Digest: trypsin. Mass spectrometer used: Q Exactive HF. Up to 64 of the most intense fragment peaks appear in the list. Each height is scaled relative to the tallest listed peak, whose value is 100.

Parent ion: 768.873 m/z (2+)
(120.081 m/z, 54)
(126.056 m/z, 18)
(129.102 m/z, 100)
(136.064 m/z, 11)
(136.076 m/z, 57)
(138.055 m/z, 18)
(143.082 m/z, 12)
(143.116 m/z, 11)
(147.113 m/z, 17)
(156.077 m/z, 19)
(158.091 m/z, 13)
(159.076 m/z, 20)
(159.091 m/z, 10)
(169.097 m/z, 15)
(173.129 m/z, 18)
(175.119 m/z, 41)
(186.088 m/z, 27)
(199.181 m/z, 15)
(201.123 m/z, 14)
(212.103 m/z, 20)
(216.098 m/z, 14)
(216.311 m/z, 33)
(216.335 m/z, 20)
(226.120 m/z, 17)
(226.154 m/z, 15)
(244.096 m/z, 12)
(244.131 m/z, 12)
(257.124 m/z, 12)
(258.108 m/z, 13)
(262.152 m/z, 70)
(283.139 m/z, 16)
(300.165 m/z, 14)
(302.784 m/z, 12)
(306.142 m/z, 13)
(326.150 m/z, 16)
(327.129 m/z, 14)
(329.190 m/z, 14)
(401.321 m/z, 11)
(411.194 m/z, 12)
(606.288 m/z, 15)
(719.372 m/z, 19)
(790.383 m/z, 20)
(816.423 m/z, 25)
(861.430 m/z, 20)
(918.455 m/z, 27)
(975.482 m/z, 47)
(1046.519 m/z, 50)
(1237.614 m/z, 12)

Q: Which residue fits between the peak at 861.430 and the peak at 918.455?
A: The residue matching the gap of 57.025 is glycine (G), residue mass 57.021.

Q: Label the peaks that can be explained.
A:
y2 262.15
Imm-F 120.08
y12 1046.52
y11 975.48
y1 175.12
b2 186.09
y10 918.46
y9 861.43
y7 719.37
b4-18 326.15
y6 606.29
b4-17 327.13
a2 158.09
int. AGGA 257.12

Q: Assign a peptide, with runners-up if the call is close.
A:
* ANTGFAGGAALAGTDSR | 99%

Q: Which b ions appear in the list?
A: b2.